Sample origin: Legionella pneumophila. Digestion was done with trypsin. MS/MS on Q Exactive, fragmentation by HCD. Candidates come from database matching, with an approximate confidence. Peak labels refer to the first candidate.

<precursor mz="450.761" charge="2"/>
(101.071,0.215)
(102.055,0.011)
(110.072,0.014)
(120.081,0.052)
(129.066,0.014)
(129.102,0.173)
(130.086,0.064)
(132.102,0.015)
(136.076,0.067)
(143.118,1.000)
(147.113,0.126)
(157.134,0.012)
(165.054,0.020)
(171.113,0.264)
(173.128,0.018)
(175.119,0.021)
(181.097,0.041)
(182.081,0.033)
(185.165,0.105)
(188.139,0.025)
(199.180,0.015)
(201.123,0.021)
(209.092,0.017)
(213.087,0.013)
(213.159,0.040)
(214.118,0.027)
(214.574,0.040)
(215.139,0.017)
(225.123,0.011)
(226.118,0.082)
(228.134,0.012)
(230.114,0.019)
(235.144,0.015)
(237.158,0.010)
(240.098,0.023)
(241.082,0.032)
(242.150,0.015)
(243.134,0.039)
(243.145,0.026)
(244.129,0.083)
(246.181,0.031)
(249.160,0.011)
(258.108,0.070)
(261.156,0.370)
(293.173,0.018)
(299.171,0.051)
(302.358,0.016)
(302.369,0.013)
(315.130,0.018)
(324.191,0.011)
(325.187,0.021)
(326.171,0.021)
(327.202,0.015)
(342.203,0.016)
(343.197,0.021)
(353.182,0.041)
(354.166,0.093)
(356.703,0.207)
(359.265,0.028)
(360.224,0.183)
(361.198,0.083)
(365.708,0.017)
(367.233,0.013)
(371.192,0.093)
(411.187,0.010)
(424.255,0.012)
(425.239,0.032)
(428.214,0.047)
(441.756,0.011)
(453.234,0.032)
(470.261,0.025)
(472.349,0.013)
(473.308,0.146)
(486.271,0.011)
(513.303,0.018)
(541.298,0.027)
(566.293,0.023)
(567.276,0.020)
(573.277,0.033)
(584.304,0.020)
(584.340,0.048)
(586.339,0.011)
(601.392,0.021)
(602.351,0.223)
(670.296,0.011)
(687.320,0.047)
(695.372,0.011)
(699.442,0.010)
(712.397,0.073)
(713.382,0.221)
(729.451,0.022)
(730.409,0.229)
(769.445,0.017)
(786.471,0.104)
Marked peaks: imm. Q at 101.071; imm. E at 102.055; y1-H2O at 129.102; y1-NH3 at 130.086; a2 at 143.118; y1 at 147.113; b2 at 171.113; internal LV-CO at 185.165; internal LV at 213.159; internal VN at 214.118; internal EL-CO at 215.139; internal EL-H2O at 225.123; internal QE-CO at 230.114; y4^2+ at 237.158; internal QE-H2O at 240.098; internal LQ at 242.150; internal EL at 243.134; y2-H2O at 243.145; y2-NH3 at 244.129; internal QE at 258.108; y2 at 261.156; b3 at 299.171; internal ELV-H2O at 324.191; internal LVN at 327.202; internal ELV at 342.203; y3-NH3 at 343.197; internal LQE-H2O at 353.182; y6-H2O^2+ at 356.703; y3 at 360.224; y6^2+ at 365.708; internal LQE at 371.192; b4-NH3 at 411.187; b4 at 428.214; p-H2O^2+ at 441.756; internal QELV at 470.261; y4 at 473.308; a5 at 513.303; b5 at 541.298; y5-H2O at 584.340; y5 at 602.351; y6-H2O at 712.397; y6-NH3 at 713.382; y6 at 730.409
Putative IDs:
1) GLQELVNK	firm, 99%
Mods: none; Formula: C39H69N11O13; Share of listed intensity explained: 76%; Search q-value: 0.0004; Protein's organism: Legionella pneumophila; Stretches of unproven order: G1-L2